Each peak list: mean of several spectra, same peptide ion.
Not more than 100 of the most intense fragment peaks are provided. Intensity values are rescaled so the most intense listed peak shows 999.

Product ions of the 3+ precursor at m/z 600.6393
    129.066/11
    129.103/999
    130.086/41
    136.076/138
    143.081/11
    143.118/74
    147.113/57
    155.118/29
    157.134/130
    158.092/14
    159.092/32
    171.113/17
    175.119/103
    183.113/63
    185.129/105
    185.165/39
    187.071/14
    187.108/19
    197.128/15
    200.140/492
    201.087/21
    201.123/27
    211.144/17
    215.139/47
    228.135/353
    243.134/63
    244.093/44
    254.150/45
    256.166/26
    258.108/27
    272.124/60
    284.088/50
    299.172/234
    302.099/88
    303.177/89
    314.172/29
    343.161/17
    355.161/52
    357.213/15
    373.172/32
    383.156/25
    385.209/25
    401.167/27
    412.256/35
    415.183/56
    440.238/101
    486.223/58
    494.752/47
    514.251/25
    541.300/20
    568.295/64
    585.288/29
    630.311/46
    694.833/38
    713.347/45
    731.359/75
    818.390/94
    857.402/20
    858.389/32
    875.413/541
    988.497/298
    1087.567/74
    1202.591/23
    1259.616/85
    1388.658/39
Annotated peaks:
- 175.119: y1
- 303.177: y3
- 440.238: y4
- 568.295: y5
- 731.359: y6
- 818.390: y7
- 875.413: y8
- 988.497: y9
- 494.752: y9²⁺
- 1087.567: y10
- 1202.591: y11
- 1259.616: y12
- 630.311: y12²⁺
- 1388.658: y13
- 694.833: y13²⁺
- 228.135: b2
- 299.172: b3
- 412.256: b4
- 541.300: b5
- 713.347: b7
- 158.092: y1-NH3
- 857.402: y8-H2O
- 858.389: y8-NH3
- 129.103: a1
- 200.140: a2
- 129.066: internal GA
- 143.081: internal AA
- 143.118: internal LG-CO
- 157.134: internal AL-CO
- 171.113: internal LG
- 185.129: internal AL
- 187.071: internal EG
- 215.139: internal LE-CO
- 243.134: internal LE
- 256.166: internal AAL
- 272.124: internal GDV
- 284.088: internal EGD-H2O
- 302.099: internal EGD
- 314.172: internal ALE
- 357.213: internal VLGS
- 385.209: internal AALE
- 401.167: internal EGDV
- 415.183: internal LEGD
- 136.076: immonium Y
Sequence: [Carbamidomethyl]-VAALEGDVLGSYQHGAR
Assignment confidence: very strong, 99%
PTMs: carbamidomethylation on the N-terminus
Formula: C77H122N24O26
Monoisotopic mass: 1798.8962 Da
Intensity explained: 87%
Protein: Elongation factor Ts (tsf, P0A6P1)
Location: 135-151
Order not shown by the fragments: V1-A2, G15-A16

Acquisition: Organism(s): Escherichia coli. Fragment ions were generated by HCD.